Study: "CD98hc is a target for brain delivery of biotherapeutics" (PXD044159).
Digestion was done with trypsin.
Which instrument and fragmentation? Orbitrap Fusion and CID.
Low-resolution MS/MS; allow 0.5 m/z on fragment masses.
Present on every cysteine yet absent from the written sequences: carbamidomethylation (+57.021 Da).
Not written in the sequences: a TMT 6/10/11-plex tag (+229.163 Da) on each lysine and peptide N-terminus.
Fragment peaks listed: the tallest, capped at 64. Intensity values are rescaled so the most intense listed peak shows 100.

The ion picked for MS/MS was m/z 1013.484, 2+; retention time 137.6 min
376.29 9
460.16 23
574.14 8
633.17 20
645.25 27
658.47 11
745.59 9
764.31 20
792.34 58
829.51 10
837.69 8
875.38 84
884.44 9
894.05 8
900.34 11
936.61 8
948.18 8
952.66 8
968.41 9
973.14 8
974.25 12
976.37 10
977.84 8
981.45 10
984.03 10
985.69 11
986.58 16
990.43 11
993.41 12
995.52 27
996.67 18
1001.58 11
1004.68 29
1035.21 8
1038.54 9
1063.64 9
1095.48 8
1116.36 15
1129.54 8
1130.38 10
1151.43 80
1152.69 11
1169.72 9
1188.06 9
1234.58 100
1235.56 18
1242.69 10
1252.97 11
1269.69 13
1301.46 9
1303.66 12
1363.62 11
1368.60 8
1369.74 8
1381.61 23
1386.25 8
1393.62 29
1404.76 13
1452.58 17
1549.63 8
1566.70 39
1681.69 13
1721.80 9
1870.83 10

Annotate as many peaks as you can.
b2+ (460.16) | b3+ (574.14) | y7+ (633.17) | b4+ (645.25) | a5+ (764.31) | b5+ (792.34) | y9+ (875.38) | y10+ (990.43) | parent-H2O++ (1004.68) | b8+ (1151.43) | y12+ (1234.58) | y12+ iso1 (1235.56) | y13-H2O+ (1363.62) | y13+ (1381.61) | b10+ (1393.62) | y14+ (1452.58) | y15-NH3+ (1549.63) | y15+ (1566.70) | y16+ (1681.69)

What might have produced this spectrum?
DDNAFPFDIEGSSAVGR
Certainty: 0.99